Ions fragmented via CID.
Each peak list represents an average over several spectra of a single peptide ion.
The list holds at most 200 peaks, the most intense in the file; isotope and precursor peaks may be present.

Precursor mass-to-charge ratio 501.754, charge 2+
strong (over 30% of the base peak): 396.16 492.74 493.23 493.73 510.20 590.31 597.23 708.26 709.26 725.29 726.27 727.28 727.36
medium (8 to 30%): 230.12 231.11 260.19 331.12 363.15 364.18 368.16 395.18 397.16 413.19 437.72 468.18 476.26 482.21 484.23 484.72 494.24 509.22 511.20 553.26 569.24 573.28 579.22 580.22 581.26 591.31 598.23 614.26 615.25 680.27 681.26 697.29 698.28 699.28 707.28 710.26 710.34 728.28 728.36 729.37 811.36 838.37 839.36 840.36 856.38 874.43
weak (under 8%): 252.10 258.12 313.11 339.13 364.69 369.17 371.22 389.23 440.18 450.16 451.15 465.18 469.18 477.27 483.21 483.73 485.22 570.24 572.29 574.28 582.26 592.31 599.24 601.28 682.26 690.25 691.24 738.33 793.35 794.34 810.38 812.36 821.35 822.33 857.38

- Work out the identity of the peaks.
  260.19 [y2]; 389.23 [y3]; 476.26 [y4]; 590.31 [y5]; 727.36 [y6]; 364.18 [y6^2]; 874.43 [y7]; 437.72 [y7^2]; 413.19 [b3]; 614.26 [b5]; 856.38 [b7]; 371.22 [y3-18]; 230.12 [y4-17^2]; 572.29 [y5-18]; 573.28 [y5-17]; 710.34 [y6-17]; 258.12 [b2-18]; 395.18 [b3-18]; 396.16 [b3-17]; 509.22 [b4-18]; 510.20 [b4-17]; 597.23 [b5-17]; 725.29 [b6-18]; 726.27 [b6-17]; 363.15 [b6-18^2]; 838.37 [b7-18]; 839.36 [b7-17]; 492.74 [precursor-18^2]; 493.23 [precursor-17^2]; 252.10 [int HN]; 313.11 [int NSE-18]; 331.12 [int NSE]; 339.13 [int HNS]; 468.18 [int HNSE]; 364.69 [y6^2 isotope]; 397.16 [b3-17 isotope]; 469.18 [int HNSE isotope]; 477.27 [y4 isotope]; 493.73 [precursor-17^2 isotope]; 494.24 [precursor-17^2 2nd isotope]; 511.20 [b4-17 isotope]; 574.28 [y5-17 isotope]; 591.31 [y5 isotope]; 592.31 [y5 2nd isotope]; 598.23 [b5-17 isotope]; 599.24 [b5-17 2nd isotope]; 727.28 [b6-17 isotope]; 728.28 [b6-17 2nd isotope]; 728.36 [y6 isotope]; 729.37 [y6 2nd isotope]; 840.36 [b7-17 isotope]; 857.38 [b7 isotope]

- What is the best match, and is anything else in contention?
  QFHNSEIK
Estimated probability: 0.99

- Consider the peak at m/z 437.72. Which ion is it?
  m/z 437.72 is y7^2: the last 7 residues (FHNSEIK), charge 2+.

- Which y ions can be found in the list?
  y2, y3, y4, y5, y6 and y7.

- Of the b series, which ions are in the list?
  b3, b5 and b7.